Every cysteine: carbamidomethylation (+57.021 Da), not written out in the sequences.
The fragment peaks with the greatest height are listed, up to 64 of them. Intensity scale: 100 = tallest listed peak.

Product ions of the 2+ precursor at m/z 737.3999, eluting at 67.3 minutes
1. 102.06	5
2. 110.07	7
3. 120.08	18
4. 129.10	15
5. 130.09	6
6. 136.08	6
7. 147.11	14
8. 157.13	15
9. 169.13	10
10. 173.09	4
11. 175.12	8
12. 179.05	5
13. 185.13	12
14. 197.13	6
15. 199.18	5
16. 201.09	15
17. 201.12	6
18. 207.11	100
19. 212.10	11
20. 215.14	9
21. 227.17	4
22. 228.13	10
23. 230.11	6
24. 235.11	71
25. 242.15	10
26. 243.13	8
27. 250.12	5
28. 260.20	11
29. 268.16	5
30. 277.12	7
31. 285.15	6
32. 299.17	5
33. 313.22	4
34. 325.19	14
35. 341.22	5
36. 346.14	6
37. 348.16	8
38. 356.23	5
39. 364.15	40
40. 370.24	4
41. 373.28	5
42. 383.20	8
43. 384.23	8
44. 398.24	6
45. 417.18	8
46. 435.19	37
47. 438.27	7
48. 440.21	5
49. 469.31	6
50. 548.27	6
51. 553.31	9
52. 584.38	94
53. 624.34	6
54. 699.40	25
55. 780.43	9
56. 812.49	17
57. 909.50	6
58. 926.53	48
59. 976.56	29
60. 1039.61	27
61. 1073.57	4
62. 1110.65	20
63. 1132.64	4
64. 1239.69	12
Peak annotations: 207.11 -> a2 | 584.38 -> y5 | 235.11 -> b2 | 926.53 -> y8 | 364.15 -> b3 | 435.19 -> b4 | 1039.61 -> y9 | 699.40 -> y6 | 1110.65 -> y10 | 120.08 -> imm. F | 812.49 -> y7 | 201.09 -> internal-EA | 157.13 -> internal-AL-CO | 129.10 -> y1-H2O | 147.11 -> y1 | 325.19 -> internal-PNL | 1239.69 -> y11 | 185.13 -> internal-AL | 260.20 -> y2 | 212.10 -> internal-PN | 228.13 -> internal-LN | 417.18 -> b4-H2O | 348.16 -> internal-FEA | 277.12 -> internal-FE | 438.27 -> internal-PNLL | 469.31 -> y4-H2O | 346.14 -> b3-H2O | 398.24 -> y7-NH3++ | 130.09 -> y1-NH3 | 909.50 -> y8-NH3 | 548.27 -> b5 | 341.22 -> internal-LNL | 102.06 -> imm. E | 373.28 -> y3 | 299.17 -> internal-ALN | 440.21 -> internal-NLDP | 199.18 -> internal-LL-CO | 173.09 -> internal-EA-CO | 227.17 -> internal-LL
Possible identities:
* SFEALNLDPNLLK, probability 0.99
Mods: none
Elemental formula: C67H108N16O21
Error: -1.5 ppm
Explained intensity: 80%
Protein match: RNA helicase (PSYICH_LOCUS6278, A0A9P0CRV1)
Residues: 78-90

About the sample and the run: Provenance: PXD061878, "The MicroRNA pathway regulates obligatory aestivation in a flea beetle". In terms of species, the sample is from Psylliodes chrysocephalus. Experimental condition: material: whole body, adult females (pool of 4). Protease used: trypsin. Instrument: Q Exactive; fragmentation: HCD.